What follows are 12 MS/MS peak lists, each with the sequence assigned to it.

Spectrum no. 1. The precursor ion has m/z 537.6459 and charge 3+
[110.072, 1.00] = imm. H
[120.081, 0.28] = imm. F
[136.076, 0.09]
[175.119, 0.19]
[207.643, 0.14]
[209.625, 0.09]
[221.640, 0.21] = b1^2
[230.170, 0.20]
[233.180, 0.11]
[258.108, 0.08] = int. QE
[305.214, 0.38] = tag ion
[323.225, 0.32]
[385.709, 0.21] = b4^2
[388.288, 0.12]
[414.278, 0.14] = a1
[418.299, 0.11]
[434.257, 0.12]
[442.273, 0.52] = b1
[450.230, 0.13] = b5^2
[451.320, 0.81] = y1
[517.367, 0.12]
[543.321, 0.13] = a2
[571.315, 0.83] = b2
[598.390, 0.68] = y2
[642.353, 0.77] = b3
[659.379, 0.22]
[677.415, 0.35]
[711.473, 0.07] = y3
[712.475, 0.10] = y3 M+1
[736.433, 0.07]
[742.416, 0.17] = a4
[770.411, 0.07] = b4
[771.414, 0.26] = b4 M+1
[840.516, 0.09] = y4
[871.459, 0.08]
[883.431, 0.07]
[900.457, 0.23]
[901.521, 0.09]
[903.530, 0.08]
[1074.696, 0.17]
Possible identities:
1. (tmtpro)-HEAQELFK(tmtpro) as its M+1 isotope | almost certain, 99%

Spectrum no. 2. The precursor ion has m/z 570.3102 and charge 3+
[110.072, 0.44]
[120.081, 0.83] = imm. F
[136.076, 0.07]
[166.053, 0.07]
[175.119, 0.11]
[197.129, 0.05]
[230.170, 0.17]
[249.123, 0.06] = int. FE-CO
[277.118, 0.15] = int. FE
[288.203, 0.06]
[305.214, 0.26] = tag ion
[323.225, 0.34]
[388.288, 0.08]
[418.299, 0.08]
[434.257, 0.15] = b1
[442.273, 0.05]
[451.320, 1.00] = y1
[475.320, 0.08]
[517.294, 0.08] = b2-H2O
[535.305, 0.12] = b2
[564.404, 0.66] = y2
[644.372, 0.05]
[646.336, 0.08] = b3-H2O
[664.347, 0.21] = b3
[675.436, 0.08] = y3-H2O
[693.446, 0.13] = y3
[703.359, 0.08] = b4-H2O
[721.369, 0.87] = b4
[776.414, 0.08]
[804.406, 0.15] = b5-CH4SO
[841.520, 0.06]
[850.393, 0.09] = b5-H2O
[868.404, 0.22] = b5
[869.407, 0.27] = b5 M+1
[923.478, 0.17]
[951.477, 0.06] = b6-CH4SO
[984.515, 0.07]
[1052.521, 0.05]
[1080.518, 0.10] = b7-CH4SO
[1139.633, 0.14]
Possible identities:
1. (tmtpro)-ETEGM(ox)FEIK(tmtpro) as its M+1 isotope | almost certain, 99%

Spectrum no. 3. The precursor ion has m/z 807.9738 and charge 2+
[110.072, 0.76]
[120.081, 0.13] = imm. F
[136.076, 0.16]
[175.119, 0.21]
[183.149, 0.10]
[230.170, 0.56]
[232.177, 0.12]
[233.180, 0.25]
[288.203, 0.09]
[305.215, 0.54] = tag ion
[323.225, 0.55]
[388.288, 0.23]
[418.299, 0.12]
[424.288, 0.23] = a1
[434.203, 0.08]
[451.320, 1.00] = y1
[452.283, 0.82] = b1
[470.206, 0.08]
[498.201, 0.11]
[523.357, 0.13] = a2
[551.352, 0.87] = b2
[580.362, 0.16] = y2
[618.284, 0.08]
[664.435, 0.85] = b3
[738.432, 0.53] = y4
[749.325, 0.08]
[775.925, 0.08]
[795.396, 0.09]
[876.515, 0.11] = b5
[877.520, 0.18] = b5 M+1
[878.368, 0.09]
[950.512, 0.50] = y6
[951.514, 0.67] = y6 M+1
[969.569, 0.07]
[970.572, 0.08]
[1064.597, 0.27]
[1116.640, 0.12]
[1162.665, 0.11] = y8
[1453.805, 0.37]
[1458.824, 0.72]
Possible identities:
1. (tmtpro)-FVLPDGTEK(tmtpro) as its M+1 isotope | almost certain, 99%

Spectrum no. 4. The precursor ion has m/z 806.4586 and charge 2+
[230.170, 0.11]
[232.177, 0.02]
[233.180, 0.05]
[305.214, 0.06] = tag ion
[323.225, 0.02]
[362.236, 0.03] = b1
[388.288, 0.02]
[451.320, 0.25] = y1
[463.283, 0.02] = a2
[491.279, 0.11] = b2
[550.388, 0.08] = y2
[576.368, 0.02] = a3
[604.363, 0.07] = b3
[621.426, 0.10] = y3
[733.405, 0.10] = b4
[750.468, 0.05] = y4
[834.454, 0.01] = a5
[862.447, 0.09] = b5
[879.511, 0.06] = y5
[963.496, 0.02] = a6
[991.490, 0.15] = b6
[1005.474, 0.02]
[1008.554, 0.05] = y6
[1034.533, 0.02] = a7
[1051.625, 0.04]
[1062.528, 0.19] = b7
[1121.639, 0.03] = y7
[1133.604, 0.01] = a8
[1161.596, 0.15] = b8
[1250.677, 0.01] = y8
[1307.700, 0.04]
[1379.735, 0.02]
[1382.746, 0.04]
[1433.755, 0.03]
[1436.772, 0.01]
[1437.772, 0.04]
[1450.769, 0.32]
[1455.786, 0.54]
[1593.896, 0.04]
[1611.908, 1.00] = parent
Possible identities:
1. (tmtpro)-GEIEEEAVK(tmtpro) | almost certain, 99%

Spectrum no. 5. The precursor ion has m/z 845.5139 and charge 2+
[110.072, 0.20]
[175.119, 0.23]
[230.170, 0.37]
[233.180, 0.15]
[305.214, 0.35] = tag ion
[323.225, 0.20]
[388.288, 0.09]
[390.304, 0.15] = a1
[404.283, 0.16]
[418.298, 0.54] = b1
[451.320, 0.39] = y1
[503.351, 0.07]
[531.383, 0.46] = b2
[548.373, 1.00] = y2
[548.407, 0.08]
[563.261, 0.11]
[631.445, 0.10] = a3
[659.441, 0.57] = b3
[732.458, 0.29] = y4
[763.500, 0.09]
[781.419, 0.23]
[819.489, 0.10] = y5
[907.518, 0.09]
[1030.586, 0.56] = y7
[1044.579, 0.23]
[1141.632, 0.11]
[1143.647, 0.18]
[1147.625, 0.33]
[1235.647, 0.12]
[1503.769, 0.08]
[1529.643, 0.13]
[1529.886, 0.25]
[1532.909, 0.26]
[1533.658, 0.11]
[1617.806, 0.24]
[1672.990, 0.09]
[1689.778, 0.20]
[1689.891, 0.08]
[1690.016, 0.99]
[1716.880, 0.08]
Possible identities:
1. (tmtpro)-LLQPNSPSPK(tmtpro) as its M+1 isotope | almost certain, 99%

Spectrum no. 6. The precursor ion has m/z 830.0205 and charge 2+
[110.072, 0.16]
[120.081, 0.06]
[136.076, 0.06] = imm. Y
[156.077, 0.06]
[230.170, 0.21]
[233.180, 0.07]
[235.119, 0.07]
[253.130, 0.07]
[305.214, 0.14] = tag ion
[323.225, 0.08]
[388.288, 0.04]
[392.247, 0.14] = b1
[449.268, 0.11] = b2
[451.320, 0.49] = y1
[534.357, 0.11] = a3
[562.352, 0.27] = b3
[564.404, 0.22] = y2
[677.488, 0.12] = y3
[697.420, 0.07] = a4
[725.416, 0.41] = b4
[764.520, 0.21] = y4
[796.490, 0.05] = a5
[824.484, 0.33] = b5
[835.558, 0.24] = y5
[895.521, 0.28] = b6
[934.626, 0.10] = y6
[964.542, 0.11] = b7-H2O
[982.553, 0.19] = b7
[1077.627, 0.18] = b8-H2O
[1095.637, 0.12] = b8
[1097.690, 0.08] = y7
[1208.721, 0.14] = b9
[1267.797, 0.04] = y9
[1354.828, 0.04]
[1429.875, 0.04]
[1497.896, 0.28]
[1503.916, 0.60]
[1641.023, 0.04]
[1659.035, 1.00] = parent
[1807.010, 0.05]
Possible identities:
1. (tmtpro)-SGLYVASLIK(tmtpro) | almost certain, 99%

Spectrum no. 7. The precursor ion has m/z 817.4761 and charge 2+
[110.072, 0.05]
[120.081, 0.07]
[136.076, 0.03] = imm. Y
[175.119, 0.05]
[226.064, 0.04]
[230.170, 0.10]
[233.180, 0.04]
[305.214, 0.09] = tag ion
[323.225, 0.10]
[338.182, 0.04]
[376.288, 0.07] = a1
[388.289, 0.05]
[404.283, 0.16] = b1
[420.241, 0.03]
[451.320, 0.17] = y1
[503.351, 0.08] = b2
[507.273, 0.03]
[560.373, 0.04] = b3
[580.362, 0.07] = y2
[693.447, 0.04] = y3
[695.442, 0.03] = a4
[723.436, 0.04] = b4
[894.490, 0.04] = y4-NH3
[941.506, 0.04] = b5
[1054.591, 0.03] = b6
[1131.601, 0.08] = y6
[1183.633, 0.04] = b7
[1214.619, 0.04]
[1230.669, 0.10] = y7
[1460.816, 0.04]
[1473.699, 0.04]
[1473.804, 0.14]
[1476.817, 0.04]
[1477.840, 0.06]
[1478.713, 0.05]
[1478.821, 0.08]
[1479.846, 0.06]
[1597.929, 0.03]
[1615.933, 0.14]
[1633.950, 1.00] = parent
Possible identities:
1. (tmtpro)-VVGYW(diox)IEK(tmtpro) | highly likely, 90%

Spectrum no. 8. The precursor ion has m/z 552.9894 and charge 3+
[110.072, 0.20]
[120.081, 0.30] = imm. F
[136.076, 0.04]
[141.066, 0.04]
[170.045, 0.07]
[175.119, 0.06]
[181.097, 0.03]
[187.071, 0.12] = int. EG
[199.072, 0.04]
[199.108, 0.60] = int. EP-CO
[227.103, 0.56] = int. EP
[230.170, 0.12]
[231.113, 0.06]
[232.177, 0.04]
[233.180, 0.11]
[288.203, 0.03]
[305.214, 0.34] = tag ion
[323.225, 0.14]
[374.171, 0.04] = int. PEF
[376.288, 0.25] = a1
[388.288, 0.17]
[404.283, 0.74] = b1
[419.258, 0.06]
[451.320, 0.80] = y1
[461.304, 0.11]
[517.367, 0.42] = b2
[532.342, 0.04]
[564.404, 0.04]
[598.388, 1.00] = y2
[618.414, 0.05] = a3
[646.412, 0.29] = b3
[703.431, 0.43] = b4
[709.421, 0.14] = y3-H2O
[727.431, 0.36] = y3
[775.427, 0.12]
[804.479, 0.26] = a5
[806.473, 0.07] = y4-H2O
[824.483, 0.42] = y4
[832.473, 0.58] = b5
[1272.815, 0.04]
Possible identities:
1. (tmtpro)-VIEGEPEFK(tmtpro) as its M+1 isotope | almost certain, 99%

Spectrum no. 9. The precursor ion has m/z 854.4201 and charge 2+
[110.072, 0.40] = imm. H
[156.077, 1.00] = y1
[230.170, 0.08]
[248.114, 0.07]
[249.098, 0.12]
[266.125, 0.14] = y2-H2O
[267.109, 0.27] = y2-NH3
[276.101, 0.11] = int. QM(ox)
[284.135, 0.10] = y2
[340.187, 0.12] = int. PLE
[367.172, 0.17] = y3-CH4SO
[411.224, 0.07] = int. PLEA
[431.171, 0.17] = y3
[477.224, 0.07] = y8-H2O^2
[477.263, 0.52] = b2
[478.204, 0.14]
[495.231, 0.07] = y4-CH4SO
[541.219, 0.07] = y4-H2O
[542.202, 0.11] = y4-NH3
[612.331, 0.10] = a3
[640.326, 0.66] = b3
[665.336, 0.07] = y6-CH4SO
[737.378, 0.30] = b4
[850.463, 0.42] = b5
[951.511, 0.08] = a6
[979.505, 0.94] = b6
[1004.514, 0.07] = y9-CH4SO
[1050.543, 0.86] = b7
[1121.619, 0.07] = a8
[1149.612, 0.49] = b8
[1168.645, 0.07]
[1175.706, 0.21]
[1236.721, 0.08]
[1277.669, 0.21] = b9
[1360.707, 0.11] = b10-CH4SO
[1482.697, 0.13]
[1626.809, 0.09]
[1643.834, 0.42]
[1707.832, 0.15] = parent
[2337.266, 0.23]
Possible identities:
1. (tmtpro)-GDYPLEAVQM(ox)QH | almost certain, 99%

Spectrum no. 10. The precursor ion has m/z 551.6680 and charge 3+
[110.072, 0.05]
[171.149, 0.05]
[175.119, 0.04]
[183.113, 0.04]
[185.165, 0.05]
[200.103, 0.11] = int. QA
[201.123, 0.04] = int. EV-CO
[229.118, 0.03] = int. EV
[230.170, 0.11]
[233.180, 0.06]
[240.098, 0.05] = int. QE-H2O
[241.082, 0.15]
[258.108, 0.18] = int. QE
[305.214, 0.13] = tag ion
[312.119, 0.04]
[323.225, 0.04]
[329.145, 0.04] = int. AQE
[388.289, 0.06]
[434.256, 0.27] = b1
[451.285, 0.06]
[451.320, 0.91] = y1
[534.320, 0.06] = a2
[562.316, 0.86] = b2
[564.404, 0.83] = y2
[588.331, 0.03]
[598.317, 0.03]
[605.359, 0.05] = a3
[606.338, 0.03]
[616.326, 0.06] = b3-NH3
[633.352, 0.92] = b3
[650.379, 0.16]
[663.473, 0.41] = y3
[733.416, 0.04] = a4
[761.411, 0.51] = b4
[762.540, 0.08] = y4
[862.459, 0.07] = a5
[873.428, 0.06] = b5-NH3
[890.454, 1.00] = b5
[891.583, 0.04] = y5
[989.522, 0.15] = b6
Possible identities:
1. (tmtpro)-EQAQEVVLK(tmtpro) as its M+1 isotope | almost certain, 99%

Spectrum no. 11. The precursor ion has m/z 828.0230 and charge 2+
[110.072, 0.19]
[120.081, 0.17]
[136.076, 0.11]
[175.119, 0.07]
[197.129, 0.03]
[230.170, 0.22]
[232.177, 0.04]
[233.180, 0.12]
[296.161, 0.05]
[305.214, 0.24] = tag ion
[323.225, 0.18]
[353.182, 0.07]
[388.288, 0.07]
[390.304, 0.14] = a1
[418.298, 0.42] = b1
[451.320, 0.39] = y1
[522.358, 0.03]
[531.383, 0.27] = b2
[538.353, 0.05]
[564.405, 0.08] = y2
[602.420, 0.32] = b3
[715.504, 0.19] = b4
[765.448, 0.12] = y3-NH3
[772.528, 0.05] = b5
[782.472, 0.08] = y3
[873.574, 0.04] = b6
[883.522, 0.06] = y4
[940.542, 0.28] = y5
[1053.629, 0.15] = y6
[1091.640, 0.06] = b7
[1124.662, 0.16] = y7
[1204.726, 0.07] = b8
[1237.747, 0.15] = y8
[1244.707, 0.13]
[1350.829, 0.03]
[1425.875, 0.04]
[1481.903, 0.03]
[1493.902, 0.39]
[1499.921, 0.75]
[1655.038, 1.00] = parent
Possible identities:
1. (tmtpro)-LLALGTW(diox)LK(tmtpro) | highly likely, 90%

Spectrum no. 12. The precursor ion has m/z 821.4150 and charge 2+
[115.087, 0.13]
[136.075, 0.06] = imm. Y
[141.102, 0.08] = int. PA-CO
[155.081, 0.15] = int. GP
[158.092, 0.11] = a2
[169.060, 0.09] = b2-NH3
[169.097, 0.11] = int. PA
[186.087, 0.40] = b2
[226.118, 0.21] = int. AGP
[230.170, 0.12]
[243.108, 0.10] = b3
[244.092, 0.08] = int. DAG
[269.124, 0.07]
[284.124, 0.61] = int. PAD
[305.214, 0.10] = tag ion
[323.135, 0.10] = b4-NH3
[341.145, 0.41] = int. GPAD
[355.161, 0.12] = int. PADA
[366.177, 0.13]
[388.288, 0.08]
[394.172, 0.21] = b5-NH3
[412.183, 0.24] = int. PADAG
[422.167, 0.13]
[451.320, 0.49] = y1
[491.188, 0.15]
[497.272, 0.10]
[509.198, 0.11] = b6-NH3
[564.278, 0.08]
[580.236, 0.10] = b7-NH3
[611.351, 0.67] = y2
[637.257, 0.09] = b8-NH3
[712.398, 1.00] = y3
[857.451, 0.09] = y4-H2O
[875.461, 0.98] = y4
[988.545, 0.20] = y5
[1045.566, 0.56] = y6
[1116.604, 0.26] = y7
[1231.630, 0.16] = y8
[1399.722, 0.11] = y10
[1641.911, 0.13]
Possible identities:
1. NAGPADAGLYTC(cam)K(tmtpro) | almost certain, 99%

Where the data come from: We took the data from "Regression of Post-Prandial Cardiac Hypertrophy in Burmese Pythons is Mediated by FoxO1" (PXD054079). Species of origin: Python bivittatus. Protease used: trypsin. Data were collected on Q Exactive HF-X. Fragment m/z values are singly charged equivalents where a charge could be assigned, and as recorded otherwise.